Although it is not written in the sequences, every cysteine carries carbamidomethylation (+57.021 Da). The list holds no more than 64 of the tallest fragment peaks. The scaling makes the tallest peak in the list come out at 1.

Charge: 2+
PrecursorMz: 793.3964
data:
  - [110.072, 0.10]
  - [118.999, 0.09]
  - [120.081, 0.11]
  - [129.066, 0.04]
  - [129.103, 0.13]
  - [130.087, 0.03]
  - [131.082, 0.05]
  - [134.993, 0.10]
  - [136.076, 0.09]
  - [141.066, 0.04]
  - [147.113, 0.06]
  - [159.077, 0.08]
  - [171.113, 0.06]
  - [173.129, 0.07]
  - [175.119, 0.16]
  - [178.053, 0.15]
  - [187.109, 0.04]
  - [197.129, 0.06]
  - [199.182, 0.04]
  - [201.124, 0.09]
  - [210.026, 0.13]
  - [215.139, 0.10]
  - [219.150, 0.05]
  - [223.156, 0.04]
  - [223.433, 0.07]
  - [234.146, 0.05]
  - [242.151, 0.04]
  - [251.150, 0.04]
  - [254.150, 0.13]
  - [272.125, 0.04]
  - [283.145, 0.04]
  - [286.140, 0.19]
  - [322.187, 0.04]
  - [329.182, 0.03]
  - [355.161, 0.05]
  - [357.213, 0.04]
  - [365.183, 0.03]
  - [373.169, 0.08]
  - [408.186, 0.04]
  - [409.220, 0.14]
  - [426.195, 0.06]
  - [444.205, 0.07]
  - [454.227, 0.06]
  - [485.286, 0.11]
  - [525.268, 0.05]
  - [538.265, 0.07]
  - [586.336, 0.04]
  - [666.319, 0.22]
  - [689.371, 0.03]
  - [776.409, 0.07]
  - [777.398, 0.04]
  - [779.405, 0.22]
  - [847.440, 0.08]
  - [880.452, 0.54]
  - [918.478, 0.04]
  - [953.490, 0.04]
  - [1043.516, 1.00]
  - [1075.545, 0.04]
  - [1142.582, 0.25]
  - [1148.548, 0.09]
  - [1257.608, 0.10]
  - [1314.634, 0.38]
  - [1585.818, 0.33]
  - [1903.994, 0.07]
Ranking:
- ASLGDVYTIQESFR 99%
Molecular formula: C70H108N18O24
Calculated mass: 1584.7784 Da
Mass error: -0.1 ppm
Cleavages seen: 12 of 13
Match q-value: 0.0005
From protein: Asparagine--tRNA ligase, cytoplasmic (DED81, P38707)
Taxon: Saccharomyces cerevisiae
Observed mass: 1584.778 Da
Cleavage: one end was not made by the enzyme
Order taken from the database: A1-S2
Explained peaks:
* 1043.516 = y8
* 880.452 = y7
* 1314.634 = y11
* 1142.582 = y9
* 779.405 = y6
* 666.319 = y5
* 286.140 = int(LGD)
* 175.119 = y1
* 409.220 = y3
* 254.150 = b3-H2O
* 120.081 = immonium F
* 215.139 = int(TI)
* 1257.608 = y10
* 136.076 = immonium Y
* 201.124 = int(SL)
* 159.077 = b2
* 373.169 = int(SLGD)
* 444.205 = b5
* 538.265 = y4
* 173.129 = int(SL-CO)
* 426.195 = b5-H2O
* 197.129 = int(TI-H2O)
* 171.113 = int(LG)
* 525.268 = b6-H2O
* 131.082 = a2
* 272.125 = int(GDV)
* 322.187 = y2
* 242.151 = int(IQ)
* 141.066 = b2-H2O
* 329.182 = b4

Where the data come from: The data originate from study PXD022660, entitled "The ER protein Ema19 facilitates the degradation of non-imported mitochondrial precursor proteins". Species listed for the study: Chlamydomonas reinhardtii and Saccharomyces cerevisiae. Experimental condition: material: cell lysate; medium: full medium with 2% glucose; extract: GFP-Trap co-immunoprecipitation, on-bead tryptic digest. The peptides result from digestion with trypsin. Data acquired on Q Exactive HF. Fragments with a clear isotope pattern were recalculated as singly charged ions.